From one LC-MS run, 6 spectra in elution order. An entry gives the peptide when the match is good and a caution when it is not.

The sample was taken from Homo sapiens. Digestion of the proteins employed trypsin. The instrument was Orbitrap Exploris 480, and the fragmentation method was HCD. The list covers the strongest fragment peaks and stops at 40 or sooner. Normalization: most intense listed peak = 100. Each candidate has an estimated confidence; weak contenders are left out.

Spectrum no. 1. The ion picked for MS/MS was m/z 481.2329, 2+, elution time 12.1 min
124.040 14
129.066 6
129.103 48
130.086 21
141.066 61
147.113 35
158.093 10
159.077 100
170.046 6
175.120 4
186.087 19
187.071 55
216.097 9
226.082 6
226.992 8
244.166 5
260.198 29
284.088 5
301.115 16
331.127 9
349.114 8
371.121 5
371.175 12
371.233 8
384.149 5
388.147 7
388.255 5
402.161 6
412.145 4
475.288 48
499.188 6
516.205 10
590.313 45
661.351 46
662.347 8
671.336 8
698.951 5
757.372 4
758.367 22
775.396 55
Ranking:
1. GENADSQIK [very high]
Peak annotations:
124.040 14 ?
129.066 6 ?
129.103 48 y1-H2O
130.086 21 y1-NH3
141.066 61 ?
147.113 35 y1
158.093 10 int NA-CO
159.077 100 a2
170.046 6 ?
175.120 4 ?
186.087 19 int NA
187.071 55 b2
216.097 9 int SQ
226.082 6 ?
226.992 8 ?
244.166 5 ?
260.198 29 y2
284.088 5 b3-NH3
301.115 16 b3
331.127 9 int DSQ
349.114 8 ?
371.121 5 ?
371.175 12 ?
371.233 8 y3-NH3
384.149 5 ?
388.147 7 int NADS
388.255 5 y3
402.161 6 int ADSQ
412.145 4 ?
475.288 48 y4
499.188 6 ?
516.205 10 ?
590.313 45 y5
661.351 46 y6
662.347 8 ?
671.336 8 ?
698.951 5 ?
757.372 4 ?
758.367 22 y7-NH3
775.396 55 y7

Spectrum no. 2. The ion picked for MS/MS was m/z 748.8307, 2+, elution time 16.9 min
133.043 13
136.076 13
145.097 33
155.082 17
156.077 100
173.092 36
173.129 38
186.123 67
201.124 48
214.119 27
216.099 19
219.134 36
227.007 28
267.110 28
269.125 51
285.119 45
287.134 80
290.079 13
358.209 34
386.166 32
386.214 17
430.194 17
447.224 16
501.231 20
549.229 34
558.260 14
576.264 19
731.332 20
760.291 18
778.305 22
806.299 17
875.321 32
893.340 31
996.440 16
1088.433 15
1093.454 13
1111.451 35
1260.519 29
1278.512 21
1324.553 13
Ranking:
1. ATNVDGKESC(cam)ESLS [high]
Peak annotations:
133.043 13 immonium C(cam)
136.076 13 ?
145.097 33 a2
155.082 17 b2-H2O
156.077 100 ?
173.092 36 b2
173.129 38 ?
186.123 67 ?
201.124 48 y2-H2O
214.119 27 ?
216.099 19 ?
219.134 36 y2
227.007 28 ?
267.110 28 ?
269.125 51 b3-H2O
285.119 45 ?
287.134 80 b3
290.079 13 ?
358.209 34 ?
386.166 32 int NVDG
386.214 17 ?
430.194 17 int TNVD
447.224 16 ?
501.231 20 b5
549.229 34 ?
558.260 14 b6
576.264 19 ?
731.332 20 ?
760.291 18 ?
778.305 22 ?
806.299 17 ?
875.321 32 ?
893.340 31 ?
996.440 16 y9
1088.433 15 ?
1093.454 13 y10-H2O
1111.451 35 y10
1260.519 29 b12-H2O
1278.512 21 b12
1324.553 13 y12

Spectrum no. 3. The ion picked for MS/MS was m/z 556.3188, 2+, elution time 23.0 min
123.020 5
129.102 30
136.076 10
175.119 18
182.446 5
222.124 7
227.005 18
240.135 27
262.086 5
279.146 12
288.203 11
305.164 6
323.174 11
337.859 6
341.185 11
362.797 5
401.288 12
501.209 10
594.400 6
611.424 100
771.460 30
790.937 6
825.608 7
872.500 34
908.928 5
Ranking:
1. (pyro)-EKTC(cam)PLLLR [moderate]
Peak annotations:
123.020 5 ?
129.102 30 ?
136.076 10 ?
175.119 18 y1
182.446 5 ?
222.124 7 b2-H2O
227.005 18 ?
240.135 27 b2
262.086 5 int TC(cam)
279.146 12 ?
288.203 11 y2
305.164 6 ?
323.174 11 b3-H2O
337.859 6 ?
341.185 11 b3
362.797 5 ?
401.288 12 y3
501.209 10 b4
594.400 6 y5-NH3
611.424 100 y5
771.460 30 y6
790.937 6 ?
825.608 7 ?
872.500 34 y7
908.928 5 ?

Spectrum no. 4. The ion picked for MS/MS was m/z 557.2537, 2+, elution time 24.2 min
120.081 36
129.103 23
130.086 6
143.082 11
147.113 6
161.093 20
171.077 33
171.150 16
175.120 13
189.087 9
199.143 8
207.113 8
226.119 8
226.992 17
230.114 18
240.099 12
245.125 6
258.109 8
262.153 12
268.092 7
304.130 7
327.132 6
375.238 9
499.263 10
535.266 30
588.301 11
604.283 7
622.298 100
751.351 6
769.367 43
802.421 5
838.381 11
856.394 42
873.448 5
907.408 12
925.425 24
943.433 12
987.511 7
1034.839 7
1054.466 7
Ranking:
1. STS(-h2o)SFSC(cam)LSR [low]
2. ST(-h2o)SSFSC(cam)LSR [very low]
3. S(-h2o)TSSFSC(cam)LSR [very low]
The site of the modification is ambiguous.
Peak annotations under the best match:
120.081 36 immonium F
129.103 23 ?
130.086 6 ?
143.082 11 ?
147.113 6 ?
161.093 20 a2
171.077 33 b2-H2O
171.150 16 ?
175.120 13 y1
189.087 9 b2
199.143 8 ?
207.113 8 ?
226.119 8 ?
226.992 17 ?
230.114 18 a3
240.099 12 b3-H2O
245.125 6 y2-NH3
258.109 8 b3
262.153 12 y2
268.092 7 ?
304.130 7 int S(-h2o)SF
327.132 6 b4-H2O
375.238 9 y3
499.263 10 ?
535.266 30 y4
588.301 11 ?
604.283 7 y5-H2O
622.298 100 y5
751.351 6 y6-H2O
769.367 43 y6
802.421 5 ?
838.381 11 y7-H2O
856.394 42 y7
873.448 5 ?
907.408 12 y8-H2O
925.425 24 y8
943.433 12 ?
987.511 7 ?
1034.839 7 ?
1054.466 7 ?

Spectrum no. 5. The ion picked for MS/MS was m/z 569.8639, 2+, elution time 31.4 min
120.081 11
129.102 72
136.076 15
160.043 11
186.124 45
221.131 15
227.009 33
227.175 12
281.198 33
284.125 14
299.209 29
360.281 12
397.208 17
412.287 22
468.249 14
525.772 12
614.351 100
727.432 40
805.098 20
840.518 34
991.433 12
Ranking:
1. K(cam)ILLLEAGPK [very low]
2. (cam)-KILLLEAGPK [very low]
The site of the modification is ambiguous.
Peak annotations under the best match:
120.081 11 ?
129.102 72 y1-H2O
136.076 15 ?
160.043 11 ?
186.124 45 ?
221.131 15 ?
227.009 33 ?
227.175 12 int IL
281.198 33 b2-H2O
284.125 14 ?
299.209 29 b2
360.281 12 ?
397.208 17 ?
412.287 22 b3
468.249 14 ?
525.772 12 ?
614.351 100 y6
727.432 40 y7
805.098 20 ?
840.518 34 y8
991.433 12 ?

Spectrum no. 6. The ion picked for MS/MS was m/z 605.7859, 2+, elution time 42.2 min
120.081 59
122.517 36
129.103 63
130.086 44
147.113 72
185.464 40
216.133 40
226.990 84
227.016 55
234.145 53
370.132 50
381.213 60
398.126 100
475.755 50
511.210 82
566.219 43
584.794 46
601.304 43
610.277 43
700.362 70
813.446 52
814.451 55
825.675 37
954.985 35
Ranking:
1. (carb)-GC(cam)HLVGYFSK [high]
Peak annotations:
120.081 59 immonium F
122.517 36 ?
129.103 63 y1-H2O
130.086 44 y1-NH3
147.113 72 y1
185.464 40 ?
216.133 40 y2-H2O
226.990 84 ?
227.016 55 ?
234.145 53 y2
370.132 50 a3
381.213 60 y3
398.126 100 b3
475.755 50 y8(2+)
511.210 82 b4
566.219 43 ?
584.794 46 ?
601.304 43 y5
610.277 43 b5
700.362 70 y6
813.446 52 y7
814.451 55 ?
825.675 37 ?
954.985 35 ?